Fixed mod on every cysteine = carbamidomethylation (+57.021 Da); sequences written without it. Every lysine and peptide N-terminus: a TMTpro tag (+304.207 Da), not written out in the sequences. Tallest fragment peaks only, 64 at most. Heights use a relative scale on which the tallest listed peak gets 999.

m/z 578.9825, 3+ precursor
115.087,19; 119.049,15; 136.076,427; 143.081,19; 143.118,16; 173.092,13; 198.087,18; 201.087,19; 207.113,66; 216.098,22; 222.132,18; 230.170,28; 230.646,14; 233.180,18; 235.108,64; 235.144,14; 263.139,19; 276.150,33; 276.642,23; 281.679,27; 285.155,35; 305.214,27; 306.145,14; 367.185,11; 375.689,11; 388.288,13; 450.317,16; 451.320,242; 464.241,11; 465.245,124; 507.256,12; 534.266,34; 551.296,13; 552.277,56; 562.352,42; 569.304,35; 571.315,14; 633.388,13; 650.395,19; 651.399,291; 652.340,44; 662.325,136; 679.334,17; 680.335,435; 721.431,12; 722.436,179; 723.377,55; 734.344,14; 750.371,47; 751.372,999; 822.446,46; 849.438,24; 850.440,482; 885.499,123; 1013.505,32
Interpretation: CSQAVYAAEK, probability 99%
PTMs: only the fixed ones
Monoisotopic mass: 1733.9268 Da
Explained intensity: 90%
Protein match: Cysteine and glycine-rich protein 1 (Csrp1, P47875)
Protein positions: 122-131
Organism: Rattus norvegicus
Neutral mass: 1733.926 Da
Residues the ladder does not order: A8-E9
Fragment annotation: 115.087 (int AA-CO); 136.076 (imm Y); 143.081 (int AA); 173.092 (int AE-CO); 198.087 (int SQ-H2O); 201.087 (int AE); 207.113 (int YA-CO); 216.098 (int SQ); 235.108 (int YA); 235.144 (int VY-CO); 263.139 (int VY); 281.679 (y2-H2O++); 305.214 (intact tag); 306.145 (int YAA); 451.320 (y1+); 465.245 (b1+); 534.266 (b2-H2O+); 552.277 (b2+); 562.352 (y2-H2O+); 633.388 (y3-H2O+); 651.399 (y3+); 652.340 (a3+); 662.325 (b3-H2O+); 680.335 (b3+); 722.436 (y4+); 723.377 (a4+); 734.344 (b4-NH3+); 751.372 (b4+); 822.446 (a5+); 850.440 (b5+); 885.499 (y5+); 1013.505 (b6+)

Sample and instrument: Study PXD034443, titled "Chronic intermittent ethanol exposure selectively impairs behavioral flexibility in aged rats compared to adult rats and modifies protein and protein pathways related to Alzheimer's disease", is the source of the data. Source organism: Rattus norvegicus. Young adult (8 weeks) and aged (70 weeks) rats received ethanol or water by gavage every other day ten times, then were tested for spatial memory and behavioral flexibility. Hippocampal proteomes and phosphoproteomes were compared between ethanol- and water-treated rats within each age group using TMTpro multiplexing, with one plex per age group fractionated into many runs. Sample conditions: material: hippocampus; time: aged (70 weeks old at start); tmt mix: ethanol gavage and water gavage rats; fraction: 1. Protease used: trypsin. Which instrument? Q Exactive HF.